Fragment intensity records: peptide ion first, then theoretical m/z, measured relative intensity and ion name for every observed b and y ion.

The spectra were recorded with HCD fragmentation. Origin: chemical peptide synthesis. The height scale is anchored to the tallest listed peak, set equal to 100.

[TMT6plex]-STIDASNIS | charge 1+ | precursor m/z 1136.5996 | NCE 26
(1031.557,100%) <b8>;
(646.361,83%) <b4>;
(918.473,71%) <b7>;
(717.398,35%) <b5>;
(804.430,29%) <b6>;
(531.334,22%) <b3>;
(418.250,10%) <b2>;
(317.202,5%) <b1>

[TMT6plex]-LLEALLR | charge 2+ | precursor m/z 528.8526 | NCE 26
(175.119,100%) <y1>;
(472.324,67%) <y4>;
(585.381,64%) <b3>;
(769.502,64%) <b5>;
(882.586,52%) <b6>;
(343.254,31%) <b1>;
(714.451,29%) <y6>;
(656.418,24%) <b4>;
(456.338,12%) <b2>;
(601.367,10%) <y5>;
(288.203,4%) <y2>;
(401.287,3%) <y3>

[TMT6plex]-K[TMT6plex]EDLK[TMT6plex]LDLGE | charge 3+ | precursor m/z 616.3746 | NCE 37
(416.252,100%) <b3²⁺>;
(358.739,15%) <b2²⁺>;
(205.082,10%) <y2>;
(294.218,10%) <b1²⁺>;
(765.479,10%) <b7²⁺>;
(1016.619,10%) <y7>;
(148.060,8%) <y1>;
(651.423,8%) <b5²⁺>;
(472.794,5%) <b4²⁺>;
(831.498,5%) <b3>;
(903.535,3%) <y6>

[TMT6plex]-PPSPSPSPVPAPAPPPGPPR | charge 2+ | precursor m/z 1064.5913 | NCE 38
(717.404,100%) <y7>;
(511.308,99%) <b3>;
(1053.584,66%) <y11>;
(695.393,47%) <b5>;
(1075.599,43%) <b9>;
(1433.790,37%) <y15>;
(885.494,36%) <y9>;
(1249.705,28%) <y13>;
(1617.875,28%) <y17>;
(620.352,26%) <y6>;
(879.477,25%) <b7>;
(1411.778,24%) <b13>;
(369.224,23%) <y3>;
(327.223,22%) <b1>;
(1243.688,19%) <b11>;
(1801.960,19%) <y19>;
(523.299,17%) <y5>;
(175.119,10%) <y1>;
(901.483,8%) <y19²⁺>;
(424.276,7%) <b2>;
(956.531,7%) <y10>;
(1520.822,7%) <y16>;
(426.246,6%) <y4>;
(788.441,6%) <y8>;
(1704.907,6%) <y18>;
(272.172,4%) <y2>;
(608.361,4%) <b4>;
(809.441,4%) <y17²⁺>;
(1336.737,4%) <y14>;
(1152.652,3%) <y12>;
(527.296,2%) <y11²⁺>;
(976.530,2%) <b8>;
(1340.741,2%) <b12>